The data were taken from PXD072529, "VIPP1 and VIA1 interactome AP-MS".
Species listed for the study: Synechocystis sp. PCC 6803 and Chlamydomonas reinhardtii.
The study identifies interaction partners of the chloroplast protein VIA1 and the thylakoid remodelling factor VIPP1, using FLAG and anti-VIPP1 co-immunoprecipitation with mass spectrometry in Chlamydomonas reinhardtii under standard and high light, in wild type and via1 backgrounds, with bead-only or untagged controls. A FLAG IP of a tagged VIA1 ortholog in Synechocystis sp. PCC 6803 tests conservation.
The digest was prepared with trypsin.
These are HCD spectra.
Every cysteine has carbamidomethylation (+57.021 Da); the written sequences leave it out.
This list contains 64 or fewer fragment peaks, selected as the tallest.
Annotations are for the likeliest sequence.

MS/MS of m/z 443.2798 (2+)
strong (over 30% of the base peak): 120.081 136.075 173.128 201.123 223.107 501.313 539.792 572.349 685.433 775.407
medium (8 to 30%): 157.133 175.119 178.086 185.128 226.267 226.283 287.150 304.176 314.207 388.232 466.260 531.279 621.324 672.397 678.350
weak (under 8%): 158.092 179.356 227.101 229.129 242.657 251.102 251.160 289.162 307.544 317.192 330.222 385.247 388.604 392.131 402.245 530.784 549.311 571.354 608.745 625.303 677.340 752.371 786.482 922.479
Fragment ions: y1 +R 175.12, y3 +AA 317.19, y4 +A 388.23, y5 +L 501.31, y5^2 251.16, y6 +A 572.35, y7 +L 685.43, b2 +SI 201.12, b3 +L 314.21, b4 +A 385.25, y1-NH3 158.09, y2-NH3 229.13, a2 173.13, internal LA-CO 157.13, internal LA 185.13
Best hit: SILALAAAR - very high
Modifications: none | Precursor mass error: +0.8 ppm | Bond coverage: 6 of 8 | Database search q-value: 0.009 | Protein's organism: Chlamydomonas reinhardtii